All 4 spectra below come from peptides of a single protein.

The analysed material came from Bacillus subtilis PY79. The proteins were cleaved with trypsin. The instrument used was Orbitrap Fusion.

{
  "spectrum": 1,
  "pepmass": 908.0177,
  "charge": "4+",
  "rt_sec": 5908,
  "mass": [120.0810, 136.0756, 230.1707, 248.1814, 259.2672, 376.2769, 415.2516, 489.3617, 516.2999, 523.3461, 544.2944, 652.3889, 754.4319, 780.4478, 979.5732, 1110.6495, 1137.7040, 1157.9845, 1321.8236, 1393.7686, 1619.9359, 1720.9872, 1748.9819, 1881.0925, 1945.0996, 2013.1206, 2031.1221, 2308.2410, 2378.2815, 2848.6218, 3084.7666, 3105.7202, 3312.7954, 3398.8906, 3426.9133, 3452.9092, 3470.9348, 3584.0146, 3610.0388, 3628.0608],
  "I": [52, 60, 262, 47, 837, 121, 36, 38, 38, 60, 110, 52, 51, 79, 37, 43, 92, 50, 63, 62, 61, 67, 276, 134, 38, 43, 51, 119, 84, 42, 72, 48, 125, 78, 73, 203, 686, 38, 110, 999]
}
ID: [+229.1629]-GQEPITVRPGELLEPVSFEAIK[+229.1629]QEFK[+229.1629]
Estimated confidence: 99%
Close rivals: -
Labelled peaks: y1 376.28; y2 523.35; y3 652.39; y4 780.45; y5 1137.70; y7 1321.82; y12 1881.09; b2 415.25; b3 544.29; b5 754.43; b8 1110.65; b11 1393.77; b13 1619.94; b14 1748.98; b16 1945.10; b19 2308.24; a3 516.30; a14 1720.99; imm. F 120.08; tag ion 230.17

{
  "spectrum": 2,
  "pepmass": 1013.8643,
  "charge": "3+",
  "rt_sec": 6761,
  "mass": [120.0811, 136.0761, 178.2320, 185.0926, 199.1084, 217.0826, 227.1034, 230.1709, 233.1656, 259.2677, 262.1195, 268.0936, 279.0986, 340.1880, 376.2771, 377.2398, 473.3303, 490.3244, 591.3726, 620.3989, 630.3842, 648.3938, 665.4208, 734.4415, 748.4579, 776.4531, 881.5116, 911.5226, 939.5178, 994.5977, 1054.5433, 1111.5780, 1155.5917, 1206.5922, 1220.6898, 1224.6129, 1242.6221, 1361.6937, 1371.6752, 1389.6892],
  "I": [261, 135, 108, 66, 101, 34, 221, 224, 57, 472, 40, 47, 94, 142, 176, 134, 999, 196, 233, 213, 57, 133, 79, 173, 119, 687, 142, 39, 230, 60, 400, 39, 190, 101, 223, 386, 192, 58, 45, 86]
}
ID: [+229.1629]-FLTGQYDTSFIDTTPELFNFPK[+229.1629]
Estimated confidence: 99%
Close rivals: -
Labelled peaks: y1 376.28; y2 473.33; y3 620.40; y4 734.44; y5 881.51; y6 994.60; y8 1220.69; b1 377.24; b2 490.32; b3 591.37; b4 648.39; b5 776.45; b6 939.52; b7 1054.54; b8 1155.59; b9 1242.62; b10 1389.69; b4-H2O 630.38; b9-H2O 1224.61; b10-H2O 1371.68; a5 748.46; a6 911.52; a10 1361.69; int TP 199.11; int DT 217.08; int PE 227.10; int FN 262.12; int YD 279.10; int PEL 340.19; imm. F 120.08; imm. Y 136.08; tag ion 230.17

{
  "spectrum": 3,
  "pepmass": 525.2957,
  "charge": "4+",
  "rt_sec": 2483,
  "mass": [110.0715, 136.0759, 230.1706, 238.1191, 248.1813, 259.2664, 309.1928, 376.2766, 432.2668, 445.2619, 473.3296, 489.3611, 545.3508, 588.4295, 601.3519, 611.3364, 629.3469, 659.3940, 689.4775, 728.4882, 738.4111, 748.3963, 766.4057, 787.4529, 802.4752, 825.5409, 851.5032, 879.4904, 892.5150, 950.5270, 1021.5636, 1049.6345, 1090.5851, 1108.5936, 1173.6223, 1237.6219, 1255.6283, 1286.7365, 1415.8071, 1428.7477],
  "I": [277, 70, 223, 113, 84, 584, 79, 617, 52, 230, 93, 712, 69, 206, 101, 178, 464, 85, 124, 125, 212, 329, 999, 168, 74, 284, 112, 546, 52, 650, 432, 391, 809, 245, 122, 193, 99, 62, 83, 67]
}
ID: [+229.1629]-TNPSHIAASM[+15.9949]PGTVIK[+229.1629]
Estimated confidence: 90%
Close rivals: -
Labelled peaks: y1 376.28; y2 489.36; y3 588.43; y4 689.48; b2 445.26; b4 629.35; b5 766.41; b6 879.49; b7 950.53; b8 1021.56; b9 1108.59; b10 1255.63; y5-H2O 728.49; y6-H2O 825.54; b4-H2O 611.34; b5-H2O 748.40; b9-H2O 1090.59; b10-H2O 1237.62; a4 601.35; a5 738.41; imm. H 110.07; tag ion 230.17

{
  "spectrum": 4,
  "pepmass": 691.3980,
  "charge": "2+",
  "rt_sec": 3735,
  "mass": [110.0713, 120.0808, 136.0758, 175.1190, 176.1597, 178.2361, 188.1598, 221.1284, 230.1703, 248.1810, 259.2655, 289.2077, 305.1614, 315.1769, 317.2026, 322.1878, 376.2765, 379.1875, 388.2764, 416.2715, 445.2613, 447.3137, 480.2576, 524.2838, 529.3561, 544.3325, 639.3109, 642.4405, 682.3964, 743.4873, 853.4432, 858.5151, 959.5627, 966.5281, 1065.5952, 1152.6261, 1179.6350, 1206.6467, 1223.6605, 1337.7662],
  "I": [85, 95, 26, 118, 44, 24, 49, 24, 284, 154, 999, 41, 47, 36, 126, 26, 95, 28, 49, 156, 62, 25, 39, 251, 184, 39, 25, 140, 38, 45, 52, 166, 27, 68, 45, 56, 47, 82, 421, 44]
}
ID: [+229.1629]-SVLLTDTTFR
Estimated confidence: 99%
Close rivals: -
Labelled peaks: y1 175.12; y2 322.19; y4 524.28; y5 639.31; y7 853.44; y8 966.53; y9 1065.60; b1 317.20; b2 416.27; b3 529.36; b4 642.44; b5 743.49; b6 858.52; b7 959.56; y2-NH3 305.16; a1 289.21; a2 388.28; prec-H2O++ 682.40; imm. F 120.08; tag ion 230.17

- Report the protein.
  Pyruvate carboxylase (pyc, Q9KWU4).

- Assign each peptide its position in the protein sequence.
  FLTGQYDTSFIDTTPELFNFPK (442-463), SVLLTDTTFR (533-542), GQEPITVRPGELLEPVSFEAIKQEFK (938-963), TNPSHIAASMPGTVIK (1075-1090).

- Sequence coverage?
  6% (74 of 1148 residues).